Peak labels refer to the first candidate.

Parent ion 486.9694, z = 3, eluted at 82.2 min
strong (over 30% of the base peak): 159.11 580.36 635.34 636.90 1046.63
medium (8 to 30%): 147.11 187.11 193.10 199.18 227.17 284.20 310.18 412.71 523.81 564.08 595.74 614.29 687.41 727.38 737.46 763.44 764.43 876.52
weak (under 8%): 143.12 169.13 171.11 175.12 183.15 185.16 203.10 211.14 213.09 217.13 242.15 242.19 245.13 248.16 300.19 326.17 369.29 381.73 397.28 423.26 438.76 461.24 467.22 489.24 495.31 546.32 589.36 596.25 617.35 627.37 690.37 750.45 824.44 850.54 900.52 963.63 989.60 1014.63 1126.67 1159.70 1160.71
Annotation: 159.11 a2, 635.34 y5, 636.90 y11^2+, 1046.63 y9, 580.36 y10^2+, 523.81 y9^2+, 187.11 b2, 199.18 IL-28 internal, 284.20 ILG internal, 876.52 y7, 147.11 y1, 763.44 y6, 227.17 IL internal, 310.18 y2, 423.26 y3, 326.17 PDL internal, 143.12 LG-28 internal, 397.28 ILGL internal, 989.60 y8, 1160.71 y10 isotope, 300.19 b3, 1159.70 y10, 495.31 y8^2+, 213.09 PD internal, 242.19 LK internal, 171.11 LG internal, 489.24 PDLY internal, 438.76 y7^2+
ID: SVILGLLKPDLYK
Assignment confidence: 99%
Formula: C70H119N15O18
Intensity explained: 71%
Backbone bonds with an ion: 10 of 12
Organism: Homo sapiens
Neutral mass: 1457.886 Da
Stretches of unproven order: S1-V2, P9-D10

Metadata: Sample origin: Homo sapiens. Recorded for this sample: strain: NB4; material: cells; medium: RPMI-1640; method: label-free nanoLC-MS/MS, Q Exactive, Top10 HCD. Tandem mass spectra were obtained by HCD.